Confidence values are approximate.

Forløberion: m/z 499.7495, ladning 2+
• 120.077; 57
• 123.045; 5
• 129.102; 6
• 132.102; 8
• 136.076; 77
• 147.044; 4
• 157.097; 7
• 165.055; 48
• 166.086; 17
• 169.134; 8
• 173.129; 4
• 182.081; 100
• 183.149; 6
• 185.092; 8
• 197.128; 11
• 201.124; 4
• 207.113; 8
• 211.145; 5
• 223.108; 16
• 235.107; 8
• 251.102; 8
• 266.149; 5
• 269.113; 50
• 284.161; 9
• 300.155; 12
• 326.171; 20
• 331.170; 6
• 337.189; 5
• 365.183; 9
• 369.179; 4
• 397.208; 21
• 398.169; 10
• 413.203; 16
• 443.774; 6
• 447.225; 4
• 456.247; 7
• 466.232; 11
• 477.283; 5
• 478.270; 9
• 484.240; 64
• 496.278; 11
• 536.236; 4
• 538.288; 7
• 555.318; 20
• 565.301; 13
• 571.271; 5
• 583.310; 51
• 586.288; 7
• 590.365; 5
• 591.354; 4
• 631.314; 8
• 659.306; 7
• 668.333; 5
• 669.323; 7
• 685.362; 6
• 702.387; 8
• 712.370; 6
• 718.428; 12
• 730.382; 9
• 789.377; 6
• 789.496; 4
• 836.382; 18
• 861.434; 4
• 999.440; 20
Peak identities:
m/z 182.081: y1 +Y
m/z 269.113: y2 +S
m/z 586.288: y5 +AVF
m/z 185.092: b2 +SP
m/z 284.161: b3 +V
m/z 413.203: b4 +E
m/z 484.240: b5 +A
m/z 583.310: b6 +V
m/z 730.382: b7 +F
m/z 251.102: y2-H2O
m/z 398.169: y3-H2O
m/z 266.149: b3-H2O
m/z 466.232: b5-H2O
m/z 565.301: b6-H2O
m/z 712.370: b7-H2O
m/z 157.097: a2
m/z 456.247: a5
m/z 555.318: a6
m/z 702.387: a7
m/z 169.134: internal-PV-CO
m/z 197.128: internal-PV
m/z 207.113: internal-FS-CO
m/z 235.107: internal-FS
m/z 300.155: internal-VEA
m/z 326.171: internal-PVE
m/z 397.208: internal-PVEA
m/z 447.225: internal-EAVF
m/z 496.278: internal-PVEAV
m/z 136.076: imm Y
Best candidate: SPVEAVFSY (almost certain)
Mods: none | Share of listed intensity explained: 63% | Bond coverage: 7 of 8 | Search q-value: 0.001 | Order taken from the database: S1-P2

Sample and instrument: The material is from Homo sapiens. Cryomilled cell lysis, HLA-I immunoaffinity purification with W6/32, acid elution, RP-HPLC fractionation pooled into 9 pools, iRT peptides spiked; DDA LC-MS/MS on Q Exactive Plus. Sample details: strain: C1R.B*35:01; material: B-lymphoblastoid cells; genotype: transfected with HLA-B*35:01; treatment: uninfected; extract: HLA class I peptides immunopurified with W6/32 antibody; fraction: pool 3. Undigested sample; no protease applied.